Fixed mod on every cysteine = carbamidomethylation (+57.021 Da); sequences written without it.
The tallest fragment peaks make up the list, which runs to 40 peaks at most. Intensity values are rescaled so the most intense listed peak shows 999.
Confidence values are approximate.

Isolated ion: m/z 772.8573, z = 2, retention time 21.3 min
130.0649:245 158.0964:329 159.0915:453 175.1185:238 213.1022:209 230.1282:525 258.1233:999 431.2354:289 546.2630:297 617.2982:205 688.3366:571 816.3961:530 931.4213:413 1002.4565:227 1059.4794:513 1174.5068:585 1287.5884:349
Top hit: WALDGADQAADNAAR (prob. 99%)
Modified residues: none
Elemental formula: C64H97N21O24
Monoisotopic mass: 1543.7015 Da
Precursor mass error: -1.0 ppm
Intensity explained: 89%
Bond coverage: 11 of 14
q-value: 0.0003
Precursor neutral mass: 1543.700 Da
Residues the ladder does not order: W1-A2, N12-A14
Annotation: 258.1233: b2, 1174.5068: y12, 688.3366: y7, 816.3961: y8, 230.1282: a2, 1059.4794: y11, 159.0915: immonium W, 931.4213: y9, 1287.5884: y13, 546.2630: y5, 431.2354: y4, 175.1185: y1, 1002.4565: y10, 617.2982: y6

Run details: Experimental condition: material: biological traces on historical clothing; extract: SDS-PAGE single band, trypsin digest. The peptides result from digestion with trypsin. Acquisition instrument: Orbitrap Astral.